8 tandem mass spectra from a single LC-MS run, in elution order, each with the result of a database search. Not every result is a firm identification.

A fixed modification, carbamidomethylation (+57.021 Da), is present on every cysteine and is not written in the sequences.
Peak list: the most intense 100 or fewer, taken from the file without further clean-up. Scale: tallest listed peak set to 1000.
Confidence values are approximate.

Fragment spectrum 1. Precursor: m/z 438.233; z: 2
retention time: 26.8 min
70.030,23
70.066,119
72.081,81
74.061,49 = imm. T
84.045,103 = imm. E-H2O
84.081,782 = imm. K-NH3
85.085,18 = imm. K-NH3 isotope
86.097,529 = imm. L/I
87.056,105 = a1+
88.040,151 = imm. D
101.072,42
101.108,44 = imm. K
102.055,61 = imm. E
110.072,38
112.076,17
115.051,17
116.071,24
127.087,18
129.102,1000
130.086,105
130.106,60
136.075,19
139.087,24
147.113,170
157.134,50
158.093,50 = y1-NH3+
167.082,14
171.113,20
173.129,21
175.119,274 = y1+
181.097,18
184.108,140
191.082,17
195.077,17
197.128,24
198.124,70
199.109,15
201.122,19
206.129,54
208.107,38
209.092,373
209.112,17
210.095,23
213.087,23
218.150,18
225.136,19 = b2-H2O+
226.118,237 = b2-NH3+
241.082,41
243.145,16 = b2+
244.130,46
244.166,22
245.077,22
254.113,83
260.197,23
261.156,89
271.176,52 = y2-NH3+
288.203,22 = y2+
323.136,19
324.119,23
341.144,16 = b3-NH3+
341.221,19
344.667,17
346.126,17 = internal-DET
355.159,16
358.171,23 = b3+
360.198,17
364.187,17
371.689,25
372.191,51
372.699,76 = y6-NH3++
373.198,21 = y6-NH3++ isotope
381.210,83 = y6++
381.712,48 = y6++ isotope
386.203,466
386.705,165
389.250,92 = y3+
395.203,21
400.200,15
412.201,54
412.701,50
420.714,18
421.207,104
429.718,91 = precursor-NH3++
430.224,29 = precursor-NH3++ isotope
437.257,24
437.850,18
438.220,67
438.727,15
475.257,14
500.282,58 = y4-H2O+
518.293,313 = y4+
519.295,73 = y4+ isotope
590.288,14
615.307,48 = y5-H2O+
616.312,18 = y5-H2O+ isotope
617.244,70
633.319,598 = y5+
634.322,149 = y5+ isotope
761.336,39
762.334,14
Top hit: NKDETLR - 98%
Mods: none | Elemental formula: C35H62N12O14

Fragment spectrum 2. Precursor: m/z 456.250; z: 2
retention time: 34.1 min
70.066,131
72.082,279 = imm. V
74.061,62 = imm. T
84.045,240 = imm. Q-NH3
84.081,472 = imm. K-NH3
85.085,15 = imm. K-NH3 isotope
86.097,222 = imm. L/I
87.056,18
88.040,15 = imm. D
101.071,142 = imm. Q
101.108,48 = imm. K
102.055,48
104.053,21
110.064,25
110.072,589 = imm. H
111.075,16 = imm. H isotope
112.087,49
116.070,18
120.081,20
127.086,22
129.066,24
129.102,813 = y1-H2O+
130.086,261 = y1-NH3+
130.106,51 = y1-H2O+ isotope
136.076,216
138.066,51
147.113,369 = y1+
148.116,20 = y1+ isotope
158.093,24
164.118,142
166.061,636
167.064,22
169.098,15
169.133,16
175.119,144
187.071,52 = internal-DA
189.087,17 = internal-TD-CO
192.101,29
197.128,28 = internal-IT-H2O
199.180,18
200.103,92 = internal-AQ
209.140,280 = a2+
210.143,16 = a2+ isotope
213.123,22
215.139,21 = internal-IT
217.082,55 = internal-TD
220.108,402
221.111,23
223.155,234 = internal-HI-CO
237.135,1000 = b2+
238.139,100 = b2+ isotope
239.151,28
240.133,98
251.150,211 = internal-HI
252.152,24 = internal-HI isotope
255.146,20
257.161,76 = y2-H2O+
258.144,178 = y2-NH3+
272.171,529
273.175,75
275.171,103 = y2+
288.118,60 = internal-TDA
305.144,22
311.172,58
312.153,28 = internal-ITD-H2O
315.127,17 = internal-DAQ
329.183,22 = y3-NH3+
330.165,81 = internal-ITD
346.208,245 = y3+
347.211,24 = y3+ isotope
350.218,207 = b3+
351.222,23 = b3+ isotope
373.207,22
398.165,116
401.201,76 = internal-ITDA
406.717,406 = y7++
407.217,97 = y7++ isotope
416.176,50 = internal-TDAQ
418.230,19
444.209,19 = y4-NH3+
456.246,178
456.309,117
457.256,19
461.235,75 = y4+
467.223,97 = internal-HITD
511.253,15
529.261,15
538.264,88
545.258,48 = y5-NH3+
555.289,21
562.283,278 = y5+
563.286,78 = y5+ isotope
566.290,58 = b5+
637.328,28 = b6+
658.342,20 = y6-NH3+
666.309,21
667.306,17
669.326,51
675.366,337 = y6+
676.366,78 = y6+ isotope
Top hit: VHITDAQK - 99%
Mods: none | Elemental formula: C39H66N12O13

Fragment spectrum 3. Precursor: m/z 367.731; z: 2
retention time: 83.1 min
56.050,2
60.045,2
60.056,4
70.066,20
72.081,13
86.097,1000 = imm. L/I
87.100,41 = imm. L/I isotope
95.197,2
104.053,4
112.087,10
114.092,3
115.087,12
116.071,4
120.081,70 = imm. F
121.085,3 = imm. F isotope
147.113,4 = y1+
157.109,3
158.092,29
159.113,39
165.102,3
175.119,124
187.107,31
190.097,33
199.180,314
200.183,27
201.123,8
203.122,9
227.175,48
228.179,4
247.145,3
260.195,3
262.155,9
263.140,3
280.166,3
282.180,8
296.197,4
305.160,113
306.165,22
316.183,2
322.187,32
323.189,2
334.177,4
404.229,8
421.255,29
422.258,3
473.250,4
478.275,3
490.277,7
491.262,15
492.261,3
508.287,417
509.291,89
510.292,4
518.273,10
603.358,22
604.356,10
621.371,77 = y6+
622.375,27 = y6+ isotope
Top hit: IFAAGKK - 60%

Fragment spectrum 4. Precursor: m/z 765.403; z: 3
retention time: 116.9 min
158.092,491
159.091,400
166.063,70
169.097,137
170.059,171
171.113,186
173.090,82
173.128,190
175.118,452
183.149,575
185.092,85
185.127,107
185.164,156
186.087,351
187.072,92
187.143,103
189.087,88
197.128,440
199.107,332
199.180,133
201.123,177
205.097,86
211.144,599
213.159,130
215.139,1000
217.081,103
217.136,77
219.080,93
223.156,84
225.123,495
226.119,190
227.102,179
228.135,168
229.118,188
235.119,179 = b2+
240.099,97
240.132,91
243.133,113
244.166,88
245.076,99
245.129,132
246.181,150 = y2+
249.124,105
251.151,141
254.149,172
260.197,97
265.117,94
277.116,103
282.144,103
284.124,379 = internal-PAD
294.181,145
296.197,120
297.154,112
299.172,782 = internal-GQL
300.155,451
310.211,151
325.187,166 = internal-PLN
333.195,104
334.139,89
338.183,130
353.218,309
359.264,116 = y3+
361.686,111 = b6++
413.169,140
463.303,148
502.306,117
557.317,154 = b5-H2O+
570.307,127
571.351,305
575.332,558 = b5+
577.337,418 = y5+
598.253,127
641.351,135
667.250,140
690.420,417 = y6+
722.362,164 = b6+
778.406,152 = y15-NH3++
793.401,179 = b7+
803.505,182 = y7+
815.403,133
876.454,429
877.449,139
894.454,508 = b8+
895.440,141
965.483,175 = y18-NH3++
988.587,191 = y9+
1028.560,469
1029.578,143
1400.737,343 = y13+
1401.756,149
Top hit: HPLNIM(ox)ATPADEGQLLSMLVK - 99%
Mods: oxidation on M6 | Elemental formula: C100H168N26O31S2 | Organism: Glycine max

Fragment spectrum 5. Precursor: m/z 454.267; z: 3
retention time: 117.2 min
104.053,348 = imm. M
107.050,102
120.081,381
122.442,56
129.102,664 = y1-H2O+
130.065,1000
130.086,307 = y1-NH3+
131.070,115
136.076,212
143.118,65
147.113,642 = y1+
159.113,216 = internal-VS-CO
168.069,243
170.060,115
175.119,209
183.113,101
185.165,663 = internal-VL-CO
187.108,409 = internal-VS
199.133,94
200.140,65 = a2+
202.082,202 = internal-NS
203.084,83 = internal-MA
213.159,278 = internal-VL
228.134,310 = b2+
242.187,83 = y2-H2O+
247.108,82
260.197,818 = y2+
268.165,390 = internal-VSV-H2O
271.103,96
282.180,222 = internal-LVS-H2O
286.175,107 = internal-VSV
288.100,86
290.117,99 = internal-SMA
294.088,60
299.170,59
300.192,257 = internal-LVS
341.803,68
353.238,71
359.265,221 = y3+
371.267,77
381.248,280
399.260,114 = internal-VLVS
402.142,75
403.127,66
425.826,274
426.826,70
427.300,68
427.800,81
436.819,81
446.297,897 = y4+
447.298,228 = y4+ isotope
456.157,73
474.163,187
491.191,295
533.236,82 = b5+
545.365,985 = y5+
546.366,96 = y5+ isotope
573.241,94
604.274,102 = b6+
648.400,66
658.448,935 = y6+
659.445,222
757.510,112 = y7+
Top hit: INSSMAVLVSVLK - 99%
Mods: none | Elemental formula: C60H109N15O18S

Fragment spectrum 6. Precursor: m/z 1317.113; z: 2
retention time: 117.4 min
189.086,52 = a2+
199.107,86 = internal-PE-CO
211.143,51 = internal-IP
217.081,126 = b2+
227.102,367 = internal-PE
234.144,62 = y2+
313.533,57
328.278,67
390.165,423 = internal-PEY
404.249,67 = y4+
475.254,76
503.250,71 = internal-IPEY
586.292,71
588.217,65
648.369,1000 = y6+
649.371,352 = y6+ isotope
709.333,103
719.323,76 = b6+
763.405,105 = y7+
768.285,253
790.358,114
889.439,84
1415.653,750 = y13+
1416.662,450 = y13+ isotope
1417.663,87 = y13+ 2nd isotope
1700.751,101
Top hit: SEIPEYLTGEVPGDYGYDPFGLSK - 90%
Mods: none | Elemental formula: C121H173N25O41

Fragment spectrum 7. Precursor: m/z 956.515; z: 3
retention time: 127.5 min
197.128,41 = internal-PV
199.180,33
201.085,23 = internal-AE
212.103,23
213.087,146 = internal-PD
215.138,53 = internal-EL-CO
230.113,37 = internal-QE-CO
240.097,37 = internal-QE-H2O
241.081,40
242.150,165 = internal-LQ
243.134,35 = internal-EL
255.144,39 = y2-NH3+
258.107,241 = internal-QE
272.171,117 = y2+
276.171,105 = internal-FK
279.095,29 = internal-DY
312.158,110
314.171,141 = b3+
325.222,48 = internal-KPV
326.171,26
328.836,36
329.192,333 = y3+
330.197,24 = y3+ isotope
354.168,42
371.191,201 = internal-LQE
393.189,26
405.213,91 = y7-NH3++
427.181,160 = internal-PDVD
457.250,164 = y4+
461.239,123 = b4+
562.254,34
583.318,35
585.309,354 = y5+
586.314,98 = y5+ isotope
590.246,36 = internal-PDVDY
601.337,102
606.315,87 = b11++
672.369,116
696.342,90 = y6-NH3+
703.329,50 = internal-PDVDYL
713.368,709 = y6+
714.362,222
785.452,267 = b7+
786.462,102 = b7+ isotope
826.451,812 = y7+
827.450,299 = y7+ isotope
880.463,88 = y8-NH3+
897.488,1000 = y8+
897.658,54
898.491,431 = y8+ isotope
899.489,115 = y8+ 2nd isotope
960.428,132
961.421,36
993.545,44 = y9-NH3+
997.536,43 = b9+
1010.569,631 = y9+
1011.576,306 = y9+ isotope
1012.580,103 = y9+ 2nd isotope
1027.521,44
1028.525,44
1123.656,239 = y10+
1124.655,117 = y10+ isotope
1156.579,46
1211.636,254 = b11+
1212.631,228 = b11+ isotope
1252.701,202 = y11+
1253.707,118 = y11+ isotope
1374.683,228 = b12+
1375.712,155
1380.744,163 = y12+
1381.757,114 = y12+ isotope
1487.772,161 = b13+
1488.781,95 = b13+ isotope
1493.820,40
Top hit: IAEFKPVPDVDYLQELLAIQQQGPR - 99%
Mods: none | Elemental formula: C131H207N33O39 | Organism: Glycine max

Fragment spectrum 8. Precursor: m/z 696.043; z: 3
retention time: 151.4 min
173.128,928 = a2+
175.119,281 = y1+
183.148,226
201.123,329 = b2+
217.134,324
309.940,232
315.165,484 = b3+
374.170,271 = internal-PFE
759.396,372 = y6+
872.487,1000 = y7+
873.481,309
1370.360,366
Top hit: SLNVPFETINVLENDLLR - 90%
Mods: none | Elemental formula: C93H152N24O30

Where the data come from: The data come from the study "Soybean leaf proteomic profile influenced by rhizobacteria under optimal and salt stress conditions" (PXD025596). The sample analysed here came from Glycine max. Sample details: material: leaf; setting: growth chamber, vermiculite; time: 28 days after planting. Proteins were proteolysed with trypsin. Source instrument: Q Exactive HF.